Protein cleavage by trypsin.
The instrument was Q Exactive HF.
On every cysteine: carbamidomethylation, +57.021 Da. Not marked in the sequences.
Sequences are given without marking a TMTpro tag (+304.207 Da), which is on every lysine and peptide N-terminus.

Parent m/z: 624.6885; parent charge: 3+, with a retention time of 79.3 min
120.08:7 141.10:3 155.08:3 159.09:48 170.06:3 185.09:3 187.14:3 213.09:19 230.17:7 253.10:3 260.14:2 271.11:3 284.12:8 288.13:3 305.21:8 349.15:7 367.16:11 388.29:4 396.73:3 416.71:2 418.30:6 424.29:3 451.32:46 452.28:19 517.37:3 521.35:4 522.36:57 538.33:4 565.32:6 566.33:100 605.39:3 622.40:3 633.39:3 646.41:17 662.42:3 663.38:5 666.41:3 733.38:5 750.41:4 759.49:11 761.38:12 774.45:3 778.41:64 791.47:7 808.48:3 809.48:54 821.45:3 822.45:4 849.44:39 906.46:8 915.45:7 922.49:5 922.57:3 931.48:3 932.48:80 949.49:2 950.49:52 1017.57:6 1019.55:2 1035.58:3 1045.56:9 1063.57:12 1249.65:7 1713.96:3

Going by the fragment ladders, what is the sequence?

For the precursor at m/z 624.6885 in charge state 3+, the neutral mass is 1871.044 Da.

y-ion series, C-terminus onward, starting at 19.018 (water plus a proton):
y1 451.32: +432.30 = K(+304.21)
y2 522.36: +71.04 = A
y4 809.48: +287.12 = maybe T + W; order not shown
y5 922.57: +113.09 = L/I
The whole peptide (MH+) lies 949.48 above the last y ion, matching an unread stretch

b ions in order from the N-terminus, measured from a proton (1.007):
b1 452.28: +451.27 = F with the terminal +304.21
b2 566.33: +114.05 = N
b3 663.38: +97.05 = P
b4 778.41: +115.03 = D
b5 849.44: +71.03 = A
b6 950.49: +101.05 = T
b7 1063.57: +113.08 = L/I
b8 1249.65: +186.08 = W
Beyond the last b ion, up to the whole peptide (MH+, less water): 604.39 = an unread stretch

Across the two ladders, b 1249.65 to the complement of y 522.36: 101.05 = T

Peptide: FNPDATIWTAK | calculated mass: 1871.044 Da. These steps cannot tell L from I.

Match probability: 99%
Annotated peaks: {"451.32": "y1", "522.36": "y2", "809.48": "y4", "922.57": "y5", "452.28": "b1", "566.33": "b2", "663.38": "b3", "778.41": "b4", "849.44": "b5", "950.49": "b6", "1063.57": "b7", "1249.65": "b8", "605.39": "y3-H2O", "791.47": "y4-H2O", "396.73": "y4-NH3(2+)", "761.38": "b4-NH3", "932.48": "b6-H2O", "1045.56": "b7-H2O", "424.29": "a1", "538.33": "a2", "750.41": "a4", "821.45": "a5", "922.49": "a6", "1035.58": "a7", "185.09": "PD-CO internal", "213.09": "PD internal", "260.14": "WT-CO internal", "284.12": "PDA internal", "288.13": "WT internal", "120.08": "immonium F", "159.09": "immonium W", "305.21": "intact tag"}